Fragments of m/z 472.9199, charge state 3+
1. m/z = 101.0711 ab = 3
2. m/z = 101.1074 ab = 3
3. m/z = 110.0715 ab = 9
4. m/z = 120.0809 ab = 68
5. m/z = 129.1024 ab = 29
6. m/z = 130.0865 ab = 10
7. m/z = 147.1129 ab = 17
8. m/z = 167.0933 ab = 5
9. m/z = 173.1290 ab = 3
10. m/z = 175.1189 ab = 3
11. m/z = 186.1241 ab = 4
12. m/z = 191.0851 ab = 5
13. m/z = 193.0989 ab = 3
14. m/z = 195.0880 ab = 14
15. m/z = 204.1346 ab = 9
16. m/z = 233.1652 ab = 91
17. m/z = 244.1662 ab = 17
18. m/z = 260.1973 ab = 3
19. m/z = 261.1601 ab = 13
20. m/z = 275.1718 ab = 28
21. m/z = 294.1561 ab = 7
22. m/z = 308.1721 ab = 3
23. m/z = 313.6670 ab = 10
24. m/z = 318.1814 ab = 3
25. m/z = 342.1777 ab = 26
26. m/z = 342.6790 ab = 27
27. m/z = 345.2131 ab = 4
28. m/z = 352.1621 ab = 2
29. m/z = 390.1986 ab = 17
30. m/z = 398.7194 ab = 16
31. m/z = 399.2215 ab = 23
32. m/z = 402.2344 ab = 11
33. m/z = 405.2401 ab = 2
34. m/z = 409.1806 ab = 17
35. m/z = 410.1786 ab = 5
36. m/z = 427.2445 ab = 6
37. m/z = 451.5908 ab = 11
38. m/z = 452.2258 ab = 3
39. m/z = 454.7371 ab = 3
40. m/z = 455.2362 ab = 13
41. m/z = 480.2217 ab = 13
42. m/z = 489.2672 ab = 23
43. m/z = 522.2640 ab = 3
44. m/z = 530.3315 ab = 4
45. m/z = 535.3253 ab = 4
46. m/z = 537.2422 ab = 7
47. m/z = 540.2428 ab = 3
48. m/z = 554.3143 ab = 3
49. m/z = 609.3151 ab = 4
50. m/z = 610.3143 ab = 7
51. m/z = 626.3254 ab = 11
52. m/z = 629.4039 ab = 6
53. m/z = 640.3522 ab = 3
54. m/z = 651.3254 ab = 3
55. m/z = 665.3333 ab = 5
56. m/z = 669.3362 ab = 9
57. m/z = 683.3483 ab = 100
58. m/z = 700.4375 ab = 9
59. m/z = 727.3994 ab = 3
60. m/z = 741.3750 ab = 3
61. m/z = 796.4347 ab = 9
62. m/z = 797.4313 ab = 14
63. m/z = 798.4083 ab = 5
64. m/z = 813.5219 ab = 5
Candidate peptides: {"M(+15.99)AEGAQLAVKPSAK": "90%"}
Calculated monoisotopic mass: 1415.7443 Da
Share of listed intensity explained: 15%
Bond coverage: 7 of 13
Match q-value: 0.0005
Species: Methanococcus maripaludis
Observed mass: 1415.738 Da
Residues whose order the peaks leave open: M1-E3, G4-Q6, P11-A13
Assignments: 101.0711 = Q immonium, 101.1074 = K immonium, 129.1024 = y1-H2O, 130.0865 = y1-NH3, 147.1129 = y1, 191.0851 = a2, 402.2344 = y4, 451.5908 = prec-CH4SO(3+), 530.3315 = y5, 535.3253 = y11(2+), 540.2428 = b6-CH4SO, 629.4039 = y6, 700.4375 = y7, 813.5219 = y8

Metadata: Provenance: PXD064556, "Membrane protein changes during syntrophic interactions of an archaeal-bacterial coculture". Species in the dataset: Nitratidesulfovibrio vulgaris str. Hildenborough and Methanococcus maripaludis S2. Experimental condition: treatment: monoculture; material: whole cells; medium: CCMA medium, anaerobic, 37 °C; time: stationary phase. Peptides were generated by digestion with trypsin. Fragmentation was carried out by HCD, with Orbitrap Exploris 480 as the instrument.